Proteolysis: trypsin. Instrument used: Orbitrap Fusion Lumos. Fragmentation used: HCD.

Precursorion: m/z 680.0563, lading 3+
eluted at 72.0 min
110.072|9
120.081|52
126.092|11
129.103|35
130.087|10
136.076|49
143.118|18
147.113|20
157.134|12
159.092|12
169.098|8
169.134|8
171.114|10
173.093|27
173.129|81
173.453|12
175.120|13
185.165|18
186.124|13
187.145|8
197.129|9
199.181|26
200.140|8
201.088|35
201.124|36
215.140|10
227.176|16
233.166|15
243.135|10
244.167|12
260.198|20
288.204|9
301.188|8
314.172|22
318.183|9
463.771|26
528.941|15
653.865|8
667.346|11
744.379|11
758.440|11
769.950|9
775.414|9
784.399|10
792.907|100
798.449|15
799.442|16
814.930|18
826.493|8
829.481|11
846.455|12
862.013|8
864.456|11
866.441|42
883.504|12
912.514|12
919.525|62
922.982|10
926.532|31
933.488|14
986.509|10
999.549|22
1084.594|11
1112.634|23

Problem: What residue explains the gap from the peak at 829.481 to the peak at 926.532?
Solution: The spacing comes out at 97.051. That corresponds to proline (P), residue mass 97.053.

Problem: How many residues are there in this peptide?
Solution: 19 residues long.

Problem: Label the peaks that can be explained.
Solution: {"147.113": "y(1)", "260.198": "y(2)", "758.440": "y(7)", "829.481": "y(8)", "926.532": "y(9)", "463.771": "y(9)++", "769.950": "y(14)++", "826.493": "y(15)++", "862.013": "y(16)++", "919.525": "y(17)++", "201.124": "b(2)", "999.549": "b(9)", "1112.634": "b(10)", "129.103": "y(1)-H2O", "130.087": "y(1)-NH3", "173.129": "a(2)"}

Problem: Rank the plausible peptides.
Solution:
  TVDALTRLELPAGVNIDIK - confident, 99%

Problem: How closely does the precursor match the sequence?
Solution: The m/z should be 680.0563 in theory, so the error is 0.0 ppm.

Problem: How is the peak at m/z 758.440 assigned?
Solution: m/z 758.440 corresponds to y(7), i.e. the last 7 residues (GVNIDIK), charge 1+.

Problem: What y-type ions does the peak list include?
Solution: y1, y2, y7, y8, y9, y14, y15, y16 and y17.

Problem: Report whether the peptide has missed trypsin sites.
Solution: 1, located after R7.